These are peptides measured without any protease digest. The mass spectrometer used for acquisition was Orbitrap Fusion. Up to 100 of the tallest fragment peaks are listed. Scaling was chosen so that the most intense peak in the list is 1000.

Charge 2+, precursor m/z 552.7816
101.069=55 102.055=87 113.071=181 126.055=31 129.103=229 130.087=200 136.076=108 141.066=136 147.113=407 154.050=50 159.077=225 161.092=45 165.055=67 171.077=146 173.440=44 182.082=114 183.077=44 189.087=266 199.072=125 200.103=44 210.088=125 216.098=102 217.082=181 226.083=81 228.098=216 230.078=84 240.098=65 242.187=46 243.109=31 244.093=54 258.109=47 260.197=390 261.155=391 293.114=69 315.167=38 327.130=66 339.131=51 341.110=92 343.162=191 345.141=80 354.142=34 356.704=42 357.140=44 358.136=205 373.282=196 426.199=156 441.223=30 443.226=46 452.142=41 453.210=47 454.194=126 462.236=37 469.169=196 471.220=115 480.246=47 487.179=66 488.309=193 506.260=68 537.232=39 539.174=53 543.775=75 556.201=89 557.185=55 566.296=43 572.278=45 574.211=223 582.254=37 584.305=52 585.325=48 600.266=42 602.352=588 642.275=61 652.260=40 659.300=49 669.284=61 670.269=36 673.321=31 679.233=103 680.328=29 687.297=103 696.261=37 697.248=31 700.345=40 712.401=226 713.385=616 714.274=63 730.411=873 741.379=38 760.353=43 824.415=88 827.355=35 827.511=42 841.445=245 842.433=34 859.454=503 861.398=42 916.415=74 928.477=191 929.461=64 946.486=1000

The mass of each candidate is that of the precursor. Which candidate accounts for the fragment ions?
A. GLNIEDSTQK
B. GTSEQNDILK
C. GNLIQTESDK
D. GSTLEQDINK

Selected: B, GTSEQNDILK.

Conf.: 0.99
Fragment ions: 102.055 is Imm-E | 129.103 is y1-H2O | 130.087 is y1-NH3 | 141.066 is b2-H2O | 147.113 is y1 | 159.077 is b2 | 161.092 is TS-CO internal | 171.077 is TS-H2O internal | 189.087 is TS internal | 199.072 is SE-H2O internal | 217.082 is SE internal | 228.098 is b3-H2O | 230.078 is ND internal | 240.098 is EQ-H2O internal | 242.187 is y2-H2O | 243.109 is QN internal | 258.109 is EQ internal | 260.197 is y2 | 343.162 is NDI internal | 356.704 is y6-H2O 2+ | 357.140 is b4-H2O | 358.136 is QND internal | 373.282 is y3 | 471.220 is QNDI internal | 487.179 is EQND internal | 488.309 is y4 | 543.775 is p-H2O 2+ | 585.325 is y5-NH3 | 602.352 is y5 | 712.401 is y6-H2O | 713.385 is y6-NH3 | 714.274 is b7-H2O | 730.411 is y6 | 827.355 is b8-H2O | 841.445 is y7-H2O | 842.433 is y7-NH3 | 859.454 is y7 | 928.477 is y8-H2O | 929.461 is y8-NH3 | 946.486 is y8
Another precursor seems to contribute: NETSKYAEY (2+, m/z 552.75): 182.082 is y1 | 244.093 is b2 | 345.141 is b3 | 673.321 is y5 | 760.353 is y6 | 861.398 is y7